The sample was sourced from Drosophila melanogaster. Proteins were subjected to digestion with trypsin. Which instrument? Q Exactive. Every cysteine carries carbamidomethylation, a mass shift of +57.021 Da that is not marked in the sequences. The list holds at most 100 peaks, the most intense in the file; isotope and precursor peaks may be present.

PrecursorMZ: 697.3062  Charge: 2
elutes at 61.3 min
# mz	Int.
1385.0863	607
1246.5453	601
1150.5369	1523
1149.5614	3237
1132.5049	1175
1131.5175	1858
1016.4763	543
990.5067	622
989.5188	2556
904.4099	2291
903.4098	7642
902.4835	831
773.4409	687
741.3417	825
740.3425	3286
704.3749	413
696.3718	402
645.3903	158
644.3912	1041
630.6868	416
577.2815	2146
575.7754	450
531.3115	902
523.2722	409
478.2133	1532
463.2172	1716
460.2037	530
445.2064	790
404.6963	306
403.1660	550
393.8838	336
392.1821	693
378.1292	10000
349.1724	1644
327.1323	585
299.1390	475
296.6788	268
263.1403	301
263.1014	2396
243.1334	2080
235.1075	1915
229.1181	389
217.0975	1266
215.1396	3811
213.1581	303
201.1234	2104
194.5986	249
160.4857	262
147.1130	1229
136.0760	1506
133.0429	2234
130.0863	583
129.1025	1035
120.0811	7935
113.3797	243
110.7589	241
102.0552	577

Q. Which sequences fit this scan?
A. {"FDDIYYVESDK": "90%"}

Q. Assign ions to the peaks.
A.
| m/z | ion |
|---|---|
| 147.11 | y1 |
| 349.17 | y3 |
| 478.21 | y4 |
| 577.28 | y5 |
| 740.34 | y6 |
| 903.41 | y7 |
| 1016.48 | y8 |
| 1131.52 | y9 |
| 1246.55 | y10 |
| 263.10 | b2 |
| 378.13 | b3 |
| 129.10 | y1-H2O |
| 130.09 | y1-NH3 |
| 460.20 | y4-H2O |
| 235.11 | a2 |
| 201.12 | internal DI-CO |
| 229.12 | internal DI |
| 263.14 | internal YV |
| 299.14 | internal YY-CO |
| 327.13 | internal YY |
| 392.18 | internal DIY |
| 102.06 | E immonium |
| 120.08 | F immonium |
| 136.08 | Y immonium |
| 741.34 | y6 iso1 |
| 904.41 | y7 iso1 |

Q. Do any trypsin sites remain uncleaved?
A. No missed cleavages.